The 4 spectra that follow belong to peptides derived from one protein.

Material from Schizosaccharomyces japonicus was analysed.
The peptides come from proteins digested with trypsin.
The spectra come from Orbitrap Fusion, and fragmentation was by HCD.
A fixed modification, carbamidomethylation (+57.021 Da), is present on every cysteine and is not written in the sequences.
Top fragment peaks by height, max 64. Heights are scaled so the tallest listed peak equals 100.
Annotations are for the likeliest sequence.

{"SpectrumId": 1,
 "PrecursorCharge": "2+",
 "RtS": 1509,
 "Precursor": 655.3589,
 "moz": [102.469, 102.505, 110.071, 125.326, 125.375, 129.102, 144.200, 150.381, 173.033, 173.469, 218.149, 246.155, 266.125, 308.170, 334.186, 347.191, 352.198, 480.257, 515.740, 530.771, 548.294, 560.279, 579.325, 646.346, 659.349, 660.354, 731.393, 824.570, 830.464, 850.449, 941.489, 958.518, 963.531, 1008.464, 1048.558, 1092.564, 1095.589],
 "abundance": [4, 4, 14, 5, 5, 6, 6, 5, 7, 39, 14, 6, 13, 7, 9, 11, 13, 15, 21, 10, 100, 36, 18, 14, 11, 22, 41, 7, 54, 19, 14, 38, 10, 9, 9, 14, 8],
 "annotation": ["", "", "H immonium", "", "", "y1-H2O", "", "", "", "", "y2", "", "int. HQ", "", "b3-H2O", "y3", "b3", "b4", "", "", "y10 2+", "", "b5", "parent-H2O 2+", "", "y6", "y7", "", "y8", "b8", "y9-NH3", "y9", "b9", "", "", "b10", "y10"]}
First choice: LTHQVAEAIEAK
Reliability: firm

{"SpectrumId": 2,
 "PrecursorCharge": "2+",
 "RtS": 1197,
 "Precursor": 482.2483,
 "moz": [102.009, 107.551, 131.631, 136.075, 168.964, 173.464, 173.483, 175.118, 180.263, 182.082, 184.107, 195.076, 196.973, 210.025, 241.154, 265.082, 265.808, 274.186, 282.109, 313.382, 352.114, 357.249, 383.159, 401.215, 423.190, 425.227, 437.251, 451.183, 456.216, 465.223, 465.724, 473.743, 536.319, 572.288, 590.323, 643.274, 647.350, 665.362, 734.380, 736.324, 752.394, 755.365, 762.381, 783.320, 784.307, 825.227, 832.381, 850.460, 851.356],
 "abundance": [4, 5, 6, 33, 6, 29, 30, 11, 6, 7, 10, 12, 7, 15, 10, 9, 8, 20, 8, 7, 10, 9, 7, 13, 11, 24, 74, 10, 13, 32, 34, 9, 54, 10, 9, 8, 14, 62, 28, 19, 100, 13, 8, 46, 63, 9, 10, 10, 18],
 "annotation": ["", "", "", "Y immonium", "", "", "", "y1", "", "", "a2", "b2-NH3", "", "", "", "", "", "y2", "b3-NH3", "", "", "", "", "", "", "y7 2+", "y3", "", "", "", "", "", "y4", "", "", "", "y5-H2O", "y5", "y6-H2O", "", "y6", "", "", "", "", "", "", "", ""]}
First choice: NPSEVYVR
Reliability: firm

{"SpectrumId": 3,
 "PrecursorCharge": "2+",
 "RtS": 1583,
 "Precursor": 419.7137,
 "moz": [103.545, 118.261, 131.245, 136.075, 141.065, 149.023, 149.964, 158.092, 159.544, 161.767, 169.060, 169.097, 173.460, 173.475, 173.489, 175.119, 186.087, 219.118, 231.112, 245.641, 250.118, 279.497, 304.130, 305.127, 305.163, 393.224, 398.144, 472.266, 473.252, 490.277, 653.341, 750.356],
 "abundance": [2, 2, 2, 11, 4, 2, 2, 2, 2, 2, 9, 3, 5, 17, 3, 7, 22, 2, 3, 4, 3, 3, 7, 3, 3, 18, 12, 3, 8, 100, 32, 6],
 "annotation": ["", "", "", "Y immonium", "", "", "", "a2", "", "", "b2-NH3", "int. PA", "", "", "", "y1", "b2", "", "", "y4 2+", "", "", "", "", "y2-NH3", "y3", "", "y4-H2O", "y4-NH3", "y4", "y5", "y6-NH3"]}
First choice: ANYPAFR
Reliability: firm

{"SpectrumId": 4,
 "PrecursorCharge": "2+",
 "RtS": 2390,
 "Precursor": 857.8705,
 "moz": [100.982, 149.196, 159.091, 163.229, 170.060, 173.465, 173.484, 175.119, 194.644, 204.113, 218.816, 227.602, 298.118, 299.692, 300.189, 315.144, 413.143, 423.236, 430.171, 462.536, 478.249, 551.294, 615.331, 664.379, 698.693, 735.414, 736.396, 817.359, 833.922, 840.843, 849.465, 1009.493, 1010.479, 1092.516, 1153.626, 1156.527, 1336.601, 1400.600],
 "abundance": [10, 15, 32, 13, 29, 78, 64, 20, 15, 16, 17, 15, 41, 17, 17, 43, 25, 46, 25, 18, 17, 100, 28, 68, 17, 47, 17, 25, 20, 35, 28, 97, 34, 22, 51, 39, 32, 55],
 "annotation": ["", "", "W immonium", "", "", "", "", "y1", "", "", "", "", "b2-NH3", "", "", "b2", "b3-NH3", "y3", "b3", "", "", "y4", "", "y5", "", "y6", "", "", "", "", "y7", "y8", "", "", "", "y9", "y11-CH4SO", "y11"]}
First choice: WQDEM[+15.9949]CNALQTFR
Reliability: firm

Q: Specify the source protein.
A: ATP-dependent 6-phosphofructokinase (pfk1, B6JW37).

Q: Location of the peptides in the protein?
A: NPSEVYVR (130-137), WQDEMCNALQTFR (419-431), LTHQVAEAIEAK (534-545), ANYPAFR (697-703).

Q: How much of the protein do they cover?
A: 4% of the sequence (40 out of 942 residues).